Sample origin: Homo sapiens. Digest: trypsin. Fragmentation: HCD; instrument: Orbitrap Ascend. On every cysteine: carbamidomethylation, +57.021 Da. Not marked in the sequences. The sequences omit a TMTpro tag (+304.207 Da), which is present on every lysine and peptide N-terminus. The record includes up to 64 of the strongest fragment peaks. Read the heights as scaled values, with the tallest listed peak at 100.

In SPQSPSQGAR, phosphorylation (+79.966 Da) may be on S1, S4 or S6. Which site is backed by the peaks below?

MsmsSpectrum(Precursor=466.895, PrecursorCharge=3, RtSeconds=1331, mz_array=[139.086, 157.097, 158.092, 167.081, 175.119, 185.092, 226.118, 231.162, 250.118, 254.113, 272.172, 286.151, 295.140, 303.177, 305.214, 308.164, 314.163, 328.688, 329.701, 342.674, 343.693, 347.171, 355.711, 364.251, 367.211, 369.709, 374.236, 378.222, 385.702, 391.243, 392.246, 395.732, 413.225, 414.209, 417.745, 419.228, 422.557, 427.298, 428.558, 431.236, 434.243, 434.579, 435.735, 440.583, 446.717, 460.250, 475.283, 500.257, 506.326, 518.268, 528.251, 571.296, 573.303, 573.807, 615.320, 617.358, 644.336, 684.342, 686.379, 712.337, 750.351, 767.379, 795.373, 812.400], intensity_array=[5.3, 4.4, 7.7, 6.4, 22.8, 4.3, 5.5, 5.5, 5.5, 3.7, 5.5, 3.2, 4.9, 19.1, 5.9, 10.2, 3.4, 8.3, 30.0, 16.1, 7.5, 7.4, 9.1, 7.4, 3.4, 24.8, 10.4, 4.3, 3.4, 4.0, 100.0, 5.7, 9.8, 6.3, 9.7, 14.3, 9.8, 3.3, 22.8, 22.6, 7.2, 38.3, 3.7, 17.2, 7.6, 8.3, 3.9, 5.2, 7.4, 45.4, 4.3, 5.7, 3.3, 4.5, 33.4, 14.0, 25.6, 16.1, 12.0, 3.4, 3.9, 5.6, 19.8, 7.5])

Modification site S4, peptide SPQS[+79.9663]PSQGAR. The site that agrees with y6^2+ at 308.164, y5 at 518.268 and y6 at 615.320 is S4 and not S6. The fragment evidence, b1 at 392.246 and b3 at 617.358, agrees with S4 but not with S1.

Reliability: 99%
Peak annotations:
int. PS-CO 157.097
y1-NH3 158.092
int. PS-H2O 167.081
y1 175.119
int. PS 185.092
int. PQ 226.118
y3-NH3 286.151
y3 303.177
tag ion 305.214
y6^2+ 308.164
y7-H3PO4^2+ 342.674
a1 364.251
b1 392.246
y4-H2O 413.225
y4-NH3 414.209
y4 431.236
y5-H2O 500.257
y5 518.268
y6 615.320
b3 617.358
y7-H3PO4 684.342
b4-H3PO4 686.379
y8-H3PO4 812.400